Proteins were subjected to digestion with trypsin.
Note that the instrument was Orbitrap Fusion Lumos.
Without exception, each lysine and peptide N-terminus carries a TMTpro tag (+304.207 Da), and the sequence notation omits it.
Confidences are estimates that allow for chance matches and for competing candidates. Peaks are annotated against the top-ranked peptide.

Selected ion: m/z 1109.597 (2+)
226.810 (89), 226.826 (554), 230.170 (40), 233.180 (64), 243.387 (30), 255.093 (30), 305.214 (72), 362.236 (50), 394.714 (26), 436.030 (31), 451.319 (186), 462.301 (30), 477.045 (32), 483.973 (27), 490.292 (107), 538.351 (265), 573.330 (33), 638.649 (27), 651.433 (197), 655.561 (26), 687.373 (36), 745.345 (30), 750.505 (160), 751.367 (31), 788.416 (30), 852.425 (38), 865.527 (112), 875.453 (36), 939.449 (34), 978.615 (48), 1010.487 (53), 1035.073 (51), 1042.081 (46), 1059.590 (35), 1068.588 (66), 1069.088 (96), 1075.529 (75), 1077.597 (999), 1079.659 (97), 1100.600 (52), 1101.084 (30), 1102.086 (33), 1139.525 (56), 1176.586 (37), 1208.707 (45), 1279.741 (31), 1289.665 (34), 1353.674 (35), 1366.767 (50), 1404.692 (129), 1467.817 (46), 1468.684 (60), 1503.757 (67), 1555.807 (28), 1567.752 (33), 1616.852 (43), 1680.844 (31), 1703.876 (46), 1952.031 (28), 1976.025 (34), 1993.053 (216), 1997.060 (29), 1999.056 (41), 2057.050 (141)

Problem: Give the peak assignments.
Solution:
| m/z | ion |
|---|---|
| 451.319 | y1 |
| 538.351 | y2 |
| 651.433 | y3 |
| 750.505 | y4 |
| 865.527 | y5 |
| 978.615 | y6 |
| 1079.659 | y7 |
| 1208.707 | y8 |
| 1279.741 | y9 |
| 1366.767 | y10 |
| 1467.817 | y11 |
| 362.236 | b1 |
| 490.292 | b2 |
| 751.367 | b4 |
| 852.425 | b5 |
| 939.449 | b6 |
| 1010.487 | b7 |
| 1139.525 | b8 |
| 1353.674 | b10 |
| 1468.684 | b11 |
| 1567.752 | b12 |
| 1680.844 | b13 |
| 573.330 | b3-CH4SO |
| 687.373 | b4-CH4SO |
| 788.416 | b5-CH4SO |
| 875.453 | b6-CH4SO |
| 1075.529 | b8-CH4SO |
| 1176.586 | b9-CH4SO |
| 1289.665 | b10-CH4SO |
| 1404.692 | b11-CH4SO |
| 1503.757 | b12-CH4SO |
| 1703.876 | b14-CH4SO |
| 462.301 | a2 |
| 1077.597 | prec-CH4SO++ |
| 1100.600 | prec-H2O++ |
| 1101.084 | prec-NH3++ |
| 305.214 | intact tag |

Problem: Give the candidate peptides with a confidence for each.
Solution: GQM[Oxidation]NTSAETIDVLSK, probability 0.99

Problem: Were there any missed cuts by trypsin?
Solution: No missed cleavages.

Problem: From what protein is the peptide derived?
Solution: Transcription factor CBF/NF-Y/archaeal histone domain-containing protein (Bd0055, Q6MRM1), residues 19 to 33.